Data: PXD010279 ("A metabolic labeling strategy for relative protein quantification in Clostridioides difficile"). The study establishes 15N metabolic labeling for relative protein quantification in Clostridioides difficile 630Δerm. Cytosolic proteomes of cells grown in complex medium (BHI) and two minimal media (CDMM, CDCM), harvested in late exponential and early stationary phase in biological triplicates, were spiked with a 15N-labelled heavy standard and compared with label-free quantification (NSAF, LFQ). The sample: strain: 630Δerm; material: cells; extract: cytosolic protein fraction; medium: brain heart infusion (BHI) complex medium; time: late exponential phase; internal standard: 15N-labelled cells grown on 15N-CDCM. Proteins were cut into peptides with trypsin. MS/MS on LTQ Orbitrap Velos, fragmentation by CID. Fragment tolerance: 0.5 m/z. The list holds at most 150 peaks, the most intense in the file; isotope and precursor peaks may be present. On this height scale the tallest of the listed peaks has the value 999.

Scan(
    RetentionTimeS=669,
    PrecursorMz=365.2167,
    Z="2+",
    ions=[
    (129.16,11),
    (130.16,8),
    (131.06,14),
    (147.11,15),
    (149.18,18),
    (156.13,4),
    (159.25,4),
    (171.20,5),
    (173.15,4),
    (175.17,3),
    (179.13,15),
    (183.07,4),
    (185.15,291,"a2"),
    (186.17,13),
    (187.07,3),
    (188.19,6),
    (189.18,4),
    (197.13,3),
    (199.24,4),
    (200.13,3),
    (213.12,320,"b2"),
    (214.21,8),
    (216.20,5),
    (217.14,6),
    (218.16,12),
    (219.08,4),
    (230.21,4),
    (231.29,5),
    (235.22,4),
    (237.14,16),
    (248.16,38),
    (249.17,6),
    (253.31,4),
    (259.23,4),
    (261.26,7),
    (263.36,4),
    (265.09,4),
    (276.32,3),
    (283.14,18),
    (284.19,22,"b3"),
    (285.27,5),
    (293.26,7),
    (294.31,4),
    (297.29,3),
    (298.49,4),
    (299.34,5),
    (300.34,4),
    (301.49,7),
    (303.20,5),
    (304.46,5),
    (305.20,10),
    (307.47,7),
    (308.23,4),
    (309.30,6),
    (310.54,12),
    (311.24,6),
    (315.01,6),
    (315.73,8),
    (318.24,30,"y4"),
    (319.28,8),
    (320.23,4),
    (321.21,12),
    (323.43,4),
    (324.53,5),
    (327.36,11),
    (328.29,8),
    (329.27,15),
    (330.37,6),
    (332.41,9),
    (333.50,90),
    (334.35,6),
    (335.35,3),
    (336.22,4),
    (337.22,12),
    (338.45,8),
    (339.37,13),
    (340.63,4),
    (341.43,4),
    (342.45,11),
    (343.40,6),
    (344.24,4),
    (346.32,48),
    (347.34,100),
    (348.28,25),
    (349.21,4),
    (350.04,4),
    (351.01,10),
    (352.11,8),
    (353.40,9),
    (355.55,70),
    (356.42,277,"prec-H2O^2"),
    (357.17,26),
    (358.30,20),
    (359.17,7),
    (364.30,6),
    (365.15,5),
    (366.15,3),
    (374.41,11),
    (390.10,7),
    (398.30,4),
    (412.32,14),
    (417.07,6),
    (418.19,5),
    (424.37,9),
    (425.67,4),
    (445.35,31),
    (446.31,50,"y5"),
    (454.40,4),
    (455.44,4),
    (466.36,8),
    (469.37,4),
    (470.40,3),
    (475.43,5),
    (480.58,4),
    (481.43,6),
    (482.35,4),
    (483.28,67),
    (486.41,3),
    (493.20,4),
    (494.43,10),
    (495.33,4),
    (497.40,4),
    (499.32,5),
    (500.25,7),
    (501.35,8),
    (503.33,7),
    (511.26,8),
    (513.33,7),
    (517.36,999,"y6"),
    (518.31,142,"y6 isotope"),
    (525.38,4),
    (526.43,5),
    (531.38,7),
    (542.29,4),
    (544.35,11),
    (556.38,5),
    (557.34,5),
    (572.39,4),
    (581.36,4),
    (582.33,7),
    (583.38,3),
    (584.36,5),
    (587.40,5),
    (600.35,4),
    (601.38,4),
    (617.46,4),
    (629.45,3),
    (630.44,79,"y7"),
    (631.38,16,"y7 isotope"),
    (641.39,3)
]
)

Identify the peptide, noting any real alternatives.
{"VLAQGGGK": "99%"}